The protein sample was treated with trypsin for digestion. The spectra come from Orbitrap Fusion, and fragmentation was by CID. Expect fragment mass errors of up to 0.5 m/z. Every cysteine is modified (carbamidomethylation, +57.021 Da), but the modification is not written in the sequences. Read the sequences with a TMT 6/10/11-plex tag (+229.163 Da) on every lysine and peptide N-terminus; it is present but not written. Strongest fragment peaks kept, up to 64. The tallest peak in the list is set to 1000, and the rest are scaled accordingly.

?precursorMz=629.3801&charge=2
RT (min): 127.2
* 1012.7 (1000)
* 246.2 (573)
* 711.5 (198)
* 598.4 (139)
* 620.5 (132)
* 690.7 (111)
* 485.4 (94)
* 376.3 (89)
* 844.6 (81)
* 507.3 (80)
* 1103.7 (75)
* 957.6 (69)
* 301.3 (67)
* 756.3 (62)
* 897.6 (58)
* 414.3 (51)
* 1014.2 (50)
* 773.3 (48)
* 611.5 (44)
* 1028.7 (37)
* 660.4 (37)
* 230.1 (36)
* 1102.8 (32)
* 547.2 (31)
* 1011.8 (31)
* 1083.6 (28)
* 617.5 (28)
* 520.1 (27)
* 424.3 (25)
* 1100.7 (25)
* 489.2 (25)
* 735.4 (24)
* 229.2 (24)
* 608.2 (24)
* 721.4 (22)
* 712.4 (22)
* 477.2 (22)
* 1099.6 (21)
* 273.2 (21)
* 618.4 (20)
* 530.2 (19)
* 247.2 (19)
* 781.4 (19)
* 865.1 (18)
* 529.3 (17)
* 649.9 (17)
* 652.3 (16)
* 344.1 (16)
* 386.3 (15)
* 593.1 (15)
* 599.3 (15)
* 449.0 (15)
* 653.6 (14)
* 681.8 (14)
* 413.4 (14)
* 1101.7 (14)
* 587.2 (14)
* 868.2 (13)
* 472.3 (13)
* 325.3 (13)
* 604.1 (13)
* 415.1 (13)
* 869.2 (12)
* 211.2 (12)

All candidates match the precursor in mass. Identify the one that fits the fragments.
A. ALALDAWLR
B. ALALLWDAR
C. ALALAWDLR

Candidate B.

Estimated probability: 99%
Peak labels: 229.2 (y2-NH3); 246.2 (y2); 273.2 (a1); 301.3 (b1); 414.3 (b2); 415.1 (b2 M+1); 485.4 (b3); 547.2 (y4); 598.4 (b4); 599.3 (b4 M+1); 620.5 (p-H2O²⁺); 660.4 (y5); 711.5 (b5); 712.4 (b5 M+1); 756.3 (y6-NH3); 773.3 (y6); 844.6 (y7); 897.6 (b6); 957.6 (y8); 1012.7 (b7); 1083.6 (b8)